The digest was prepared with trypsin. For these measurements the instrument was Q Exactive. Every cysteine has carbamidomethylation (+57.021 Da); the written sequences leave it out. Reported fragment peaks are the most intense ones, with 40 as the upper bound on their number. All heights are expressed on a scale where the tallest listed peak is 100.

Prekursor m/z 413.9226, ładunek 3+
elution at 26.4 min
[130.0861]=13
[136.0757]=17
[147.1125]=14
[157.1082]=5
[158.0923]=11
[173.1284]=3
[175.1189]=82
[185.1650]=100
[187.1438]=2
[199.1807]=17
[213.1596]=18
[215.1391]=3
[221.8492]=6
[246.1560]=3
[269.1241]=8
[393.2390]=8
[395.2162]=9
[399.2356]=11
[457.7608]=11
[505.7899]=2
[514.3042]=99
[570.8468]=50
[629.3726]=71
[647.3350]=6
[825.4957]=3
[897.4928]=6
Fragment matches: [(175.12, "y1"), (246.16, "y2"), (629.37, "y6"), (393.24, "y7^2"), (457.76, "y8^2"), (514.30, "y9^2"), (570.85, "y10^2"), (213.16, "b2"), (157.11, "y1-H2O"), (158.09, "y1-NH3"), (897.49, "y8-NH3"), (505.79, "y9-NH3^2"), (185.17, "a2"), (399.24, "int(IER)")]
Best match: VIIERPAKSAR 99%
Elemental formula: C54H98N18O15 | Calculated monoisotopic mass: 1238.7459 Da | Precursor error: +0.1 ppm | Intensity explained: 83% | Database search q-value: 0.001 | Order taken from the database: P6-S9